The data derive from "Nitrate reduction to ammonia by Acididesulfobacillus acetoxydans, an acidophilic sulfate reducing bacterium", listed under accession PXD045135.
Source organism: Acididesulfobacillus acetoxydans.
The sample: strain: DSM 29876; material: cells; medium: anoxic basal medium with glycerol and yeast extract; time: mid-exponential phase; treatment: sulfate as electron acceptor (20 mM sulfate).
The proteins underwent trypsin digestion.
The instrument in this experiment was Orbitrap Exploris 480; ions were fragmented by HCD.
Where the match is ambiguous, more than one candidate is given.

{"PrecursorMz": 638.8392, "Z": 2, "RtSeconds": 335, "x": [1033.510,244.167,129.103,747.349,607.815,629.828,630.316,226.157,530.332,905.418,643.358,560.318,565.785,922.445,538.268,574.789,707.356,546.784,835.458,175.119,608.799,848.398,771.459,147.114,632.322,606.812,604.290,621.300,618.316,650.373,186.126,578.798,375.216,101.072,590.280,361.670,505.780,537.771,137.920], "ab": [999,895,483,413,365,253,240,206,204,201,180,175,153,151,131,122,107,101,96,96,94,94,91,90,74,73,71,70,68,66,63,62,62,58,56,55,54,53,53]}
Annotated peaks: y1 +K (147.114) | y2 +P (244.167) | y5 +TGK (530.332) | b3 +AFR (375.216) | b6 +AGE (632.322) | b7 +D (747.349) | b8 +T (848.398) | b9 +G (905.418) | b10 +K (1033.510) | b11^2 +P (565.785) | y1-H2O (129.103) | y2-H2O (226.157) | prec-H2O^2 (629.828) | internal GK (186.126)
Candidate sequences:
- AFRAGEDTGKPK, almost certain
Calculated mass: 1275.6571 Da
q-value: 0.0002
Source protein: Leucine--tRNA ligase (leuS, A0A8S0VVF4)
Location: 23-34
Organism: Acididesulfobacillus acetoxydans
Residues the ladder does not order: A1-R3, A4-E6